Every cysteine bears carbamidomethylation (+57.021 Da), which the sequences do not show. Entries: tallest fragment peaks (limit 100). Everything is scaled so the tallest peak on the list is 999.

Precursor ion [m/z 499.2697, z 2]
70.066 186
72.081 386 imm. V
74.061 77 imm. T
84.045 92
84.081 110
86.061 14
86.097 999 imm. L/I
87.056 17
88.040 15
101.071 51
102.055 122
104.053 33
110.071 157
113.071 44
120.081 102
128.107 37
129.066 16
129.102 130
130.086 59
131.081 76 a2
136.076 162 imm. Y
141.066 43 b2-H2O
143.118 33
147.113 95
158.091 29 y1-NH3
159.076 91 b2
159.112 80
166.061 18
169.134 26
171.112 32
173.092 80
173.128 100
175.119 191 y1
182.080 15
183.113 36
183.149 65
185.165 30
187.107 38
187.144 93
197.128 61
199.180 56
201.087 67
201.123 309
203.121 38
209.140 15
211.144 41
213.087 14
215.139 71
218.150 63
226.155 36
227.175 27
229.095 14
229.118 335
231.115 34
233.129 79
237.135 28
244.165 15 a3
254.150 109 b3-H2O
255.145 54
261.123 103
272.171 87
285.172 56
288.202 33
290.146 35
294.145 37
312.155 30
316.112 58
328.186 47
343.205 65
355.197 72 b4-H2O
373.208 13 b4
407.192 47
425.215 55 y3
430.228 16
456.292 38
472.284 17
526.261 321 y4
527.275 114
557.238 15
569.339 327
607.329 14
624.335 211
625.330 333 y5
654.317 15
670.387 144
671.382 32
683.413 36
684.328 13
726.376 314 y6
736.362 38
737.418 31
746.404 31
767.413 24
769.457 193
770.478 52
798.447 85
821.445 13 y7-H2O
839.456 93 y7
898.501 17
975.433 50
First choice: GTLTVTSYR
P(correct): 99%
Other contenders: none
Modifications: none; Formula: C43H72N12O15; Monoisotopic mass: 996.5240 Da; Precursor mass error: +0.8 ppm; Intensity explained: 39%; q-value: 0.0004; From protein: Phosphatidylinositol-3,5-bisphosphate 3-phosphatase MTMR2 (Mtmr2, Q9Z2D1); Organism: Mus musculus; Residues the ladder does not order: G1-T2, S7-Y8

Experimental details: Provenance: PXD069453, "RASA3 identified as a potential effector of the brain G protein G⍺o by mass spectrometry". Source species: Mus musculus. The sample: material: whole brain lysate immunoprecipitate; treatment: anti-Gαo IP, GTPγS; dose: 100 µM nucleotide; extract: gel plug in-gel tryptic digest. Proteins were subjected to digestion with trypsin. The mass spectrometer was Q Exactive Plus.